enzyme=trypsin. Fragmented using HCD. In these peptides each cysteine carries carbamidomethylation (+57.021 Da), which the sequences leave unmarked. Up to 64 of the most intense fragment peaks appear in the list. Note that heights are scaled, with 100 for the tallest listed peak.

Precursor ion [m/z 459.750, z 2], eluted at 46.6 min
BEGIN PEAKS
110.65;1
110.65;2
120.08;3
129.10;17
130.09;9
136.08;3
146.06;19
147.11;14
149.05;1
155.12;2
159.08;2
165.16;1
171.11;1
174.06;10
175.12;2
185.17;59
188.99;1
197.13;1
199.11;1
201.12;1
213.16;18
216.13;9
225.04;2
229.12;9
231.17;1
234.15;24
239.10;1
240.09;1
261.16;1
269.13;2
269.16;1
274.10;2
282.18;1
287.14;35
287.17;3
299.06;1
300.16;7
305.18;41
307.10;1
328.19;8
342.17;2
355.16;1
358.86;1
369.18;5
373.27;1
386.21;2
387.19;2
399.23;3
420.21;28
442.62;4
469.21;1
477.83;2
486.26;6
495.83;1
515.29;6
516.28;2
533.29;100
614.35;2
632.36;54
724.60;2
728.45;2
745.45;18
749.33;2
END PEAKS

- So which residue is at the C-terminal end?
  K = lysine.

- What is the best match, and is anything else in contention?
  [+42.0106]-MLVIDASK
Confidence: 0.90

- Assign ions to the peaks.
  y1 +K = 147.11, y2 +S = 234.15, y3 +A = 305.18, y4 +D = 420.21, y5 +I = 533.29, y6 +V = 632.36, y7 +L = 745.45, b1 +[+42.0106]-M = 174.06, b2 +L = 287.14, b3 +V = 386.21, y1-H2O = 129.10, y1-NH3 = 130.09, y2-H2O = 216.13, y3-H2O = 287.17, y5-H2O = 515.29, y6-H2O = 614.35, b2-H2O = 269.13, a1 = 146.06, int(AS) = 159.08, int(LV-CO) = 185.17, int(ID-CO) = 201.12, int(LV) = 213.16, int(ID) = 229.12, int(DAS) = 274.10, int(IDA) = 300.16, int(VID) = 328.19, int(IDAS) = 387.19, int(VIDA) = 399.23